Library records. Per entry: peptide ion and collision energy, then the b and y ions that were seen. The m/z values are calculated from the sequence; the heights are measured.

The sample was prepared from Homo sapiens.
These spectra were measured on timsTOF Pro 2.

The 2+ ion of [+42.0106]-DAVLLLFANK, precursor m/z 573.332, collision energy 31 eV
<peaks>
479.26 -- 559 y4;
592.35 -- 999 y5;
705.43 -- 693 y6;
818.51 -- 644 y7;
885.51 -- 537 b8;
917.58 -- 322 y8
</peaks>

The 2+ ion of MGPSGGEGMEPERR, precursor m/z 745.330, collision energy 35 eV
<peaks>
331.22 -- 999 y2;
557.32 -- 917 y4;
673.26 -- 554 b8;
804.30 -- 643 b9;
874.42 -- 575 y7;
1315.54 -- 581 b13
</peaks>

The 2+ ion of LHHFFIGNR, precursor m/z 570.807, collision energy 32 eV
<peaks>
251.15 -- 999 b2;
388.21 -- 418 b3;
682.35 -- 557 b5;
753.40 -- 794 y6;
890.46 -- 778 y7
</peaks>

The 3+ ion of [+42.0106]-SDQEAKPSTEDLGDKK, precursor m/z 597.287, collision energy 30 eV
<peaks>
275.21 -- 999 y2;
447.26 -- 719 y4;
502.18 -- 906 b4;
545.27 -- 932 y10++;
644.84 -- 786 y12++;
675.37 -- 619 y6;
701.31 -- 440 b6;
709.36 -- 813 y13++;
830.90 -- 460 y15++;
885.39 -- 999 b8;
986.44 -- 406 b9;
1089.54 -- 686 y10
</peaks>

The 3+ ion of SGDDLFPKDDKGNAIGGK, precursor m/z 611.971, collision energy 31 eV
<peaks>
260.09 -- 571 b3;
372.72 -- 632 y8++;
374.24 -- 259 y4;
375.11 -- 542 b4;
430.24 -- 303 y9++;
487.75 -- 390 y10++;
488.20 -- 402 b5;
488.22 -- 504 b9++;
551.80 -- 364 y11++;
600.32 -- 724 y12++;
609.79 -- 447 b11++;
616.34 -- 660 y7;
635.27 -- 274 b6;
673.86 -- 999 y13++;
730.40 -- 393 y14++;
744.44 -- 680 y8;
787.91 -- 32 y15++;
845.43 -- 393 y16++;
859.46 -- 396 y9;
873.94 -- 32 y17++;
974.49 -- 207 y10;
975.44 -- 428 b9;
1090.47 -- 326 b10;
1102.59 -- 227 y11;
1199.64 -- 239 y12
</peaks>

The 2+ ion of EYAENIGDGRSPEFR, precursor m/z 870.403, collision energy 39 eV
<peaks>
451.23 -- 999 y3;
635.31 -- 581 y5;
720.32 -- 798 b6;
892.37 -- 701 b8;
1289.58 -- 298 b12
</peaks>

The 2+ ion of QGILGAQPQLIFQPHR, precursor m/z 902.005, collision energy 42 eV
<peaks>
299.17 -- 551 b3;
409.23 -- 906 y3;
412.26 -- 584 b4;
469.28 -- 672 b5;
540.31 -- 551 b6;
668.37 -- 939 b7;
684.36 -- 579 y5;
797.44 -- 322 y6;
893.48 -- 972 b9;
1038.58 -- 862 y8;
1119.65 -- 557 b11;
1135.64 -- 399 y9;
1263.70 -- 257 y10;
1266.72 -- 328 b12;
1334.73 -- 289 y11;
1391.75 -- 158 y12;
1394.78 -- 999 b13
</peaks>

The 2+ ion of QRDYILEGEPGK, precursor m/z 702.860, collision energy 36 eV
<peaks>
301.19 -- 999 y3;
487.25 -- 545 y5;
616.29 -- 373 y6;
676.34 -- 163 b5;
975.49 -- 249 b8;
1104.53 -- 488 b9
</peaks>

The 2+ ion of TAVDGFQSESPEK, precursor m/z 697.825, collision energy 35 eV
<peaks>
272.16 -- 999 b3;
373.21 -- 798 y3;
387.19 -- 838 b4;
444.21 -- 711 b5;
460.24 -- 845 y4;
589.28 -- 704 y5;
591.28 -- 845 b6;
676.31 -- 583 y6;
719.34 -- 912 b7;
804.37 -- 476 y7;
951.44 -- 784 y8;
1008.46 -- 537 y9;
1123.49 -- 684 y10;
1222.56 -- 704 y11
</peaks>

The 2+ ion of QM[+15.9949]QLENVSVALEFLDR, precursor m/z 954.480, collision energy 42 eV
<peaks>
276.10 -- 626 b2;
517.24 -- 491 b4;
550.30 -- 411 y4;
646.29 -- 288 b5;
679.34 -- 639 y5;
760.33 -- 326 b6;
792.43 -- 999 y6;
859.40 -- 195 b7;
863.46 -- 436 y7;
946.43 -- 364 b8;
962.53 -- 241 y8;
1045.50 -- 237 b9;
1049.56 -- 470 y9;
1116.54 -- 292 b10;
1148.63 -- 542 y10;
1229.62 -- 520 b11;
1262.67 -- 237 y11;
1358.66 -- 254 b12;
1391.72 -- 271 y12
</peaks>

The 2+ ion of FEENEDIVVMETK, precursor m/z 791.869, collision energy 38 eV
<peaks>
377.20 -- 473 y3;
406.16 -- 565 b3;
508.24 -- 819 y4;
520.20 -- 360 b4;
607.31 -- 999 y5;
649.25 -- 448 b5;
706.38 -- 286 y6;
764.27 -- 109 b6;
819.46 -- 625 y7;
877.36 -- 290 b7;
934.49 -- 282 y8;
976.43 -- 335 b8;
1063.53 -- 297 y9;
1075.49 -- 187 b9;
1177.58 -- 169 y10;
1306.62 -- 420 y11;
1435.66 -- 304 y12;
1436.62 -- 226 b12
</peaks>

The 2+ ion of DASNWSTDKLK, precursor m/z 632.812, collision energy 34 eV
<peaks>
388.15 -- 999 b4;
503.32 -- 566 y4;
574.23 -- 595 b5;
604.37 -- 612 y5;
661.26 -- 659 b6;
691.40 -- 629 y6;
877.48 -- 410 y7;
991.52 -- 572 y8;
1078.55 -- 589 y9;
1118.51 -- 370 b10
</peaks>